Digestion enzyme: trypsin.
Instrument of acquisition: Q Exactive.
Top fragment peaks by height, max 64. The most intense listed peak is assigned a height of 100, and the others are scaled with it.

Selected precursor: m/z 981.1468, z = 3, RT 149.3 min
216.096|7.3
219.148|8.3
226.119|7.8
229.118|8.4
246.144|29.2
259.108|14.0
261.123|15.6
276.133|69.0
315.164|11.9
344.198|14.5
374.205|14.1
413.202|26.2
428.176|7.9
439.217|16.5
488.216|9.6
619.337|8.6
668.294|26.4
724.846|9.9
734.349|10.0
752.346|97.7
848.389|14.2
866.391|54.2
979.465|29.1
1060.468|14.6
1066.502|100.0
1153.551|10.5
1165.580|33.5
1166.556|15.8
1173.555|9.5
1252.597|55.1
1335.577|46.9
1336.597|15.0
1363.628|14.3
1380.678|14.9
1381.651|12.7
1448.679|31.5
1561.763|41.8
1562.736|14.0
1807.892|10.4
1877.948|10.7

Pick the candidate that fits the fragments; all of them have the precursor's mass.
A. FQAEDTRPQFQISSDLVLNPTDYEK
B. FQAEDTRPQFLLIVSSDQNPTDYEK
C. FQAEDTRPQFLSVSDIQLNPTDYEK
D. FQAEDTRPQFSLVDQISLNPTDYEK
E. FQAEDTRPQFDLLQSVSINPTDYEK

It is E, FQAEDTRPQFDLLQSVSINPTDYEK.

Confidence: high
What each peak is: 216.096 -> QS internal, 226.119 -> PQ internal, 229.118 -> DL internal, 259.108 -> b2-NH3, 276.133 -> b2, 315.164 -> QSV internal, 428.176 -> NPTD internal, 439.217 -> y3, 488.216 -> PQFD internal, 668.294 -> b11^2, 724.846 -> b12^2, 734.349 -> y6-H2O, 752.346 -> y6, 848.389 -> b7, 866.391 -> y7, 979.465 -> y8, 1066.502 -> y9, 1165.580 -> y10, 1252.597 -> y11, 1335.577 -> b11, 1363.628 -> y12-NH3, 1380.678 -> y12, 1448.679 -> b12, 1561.763 -> b13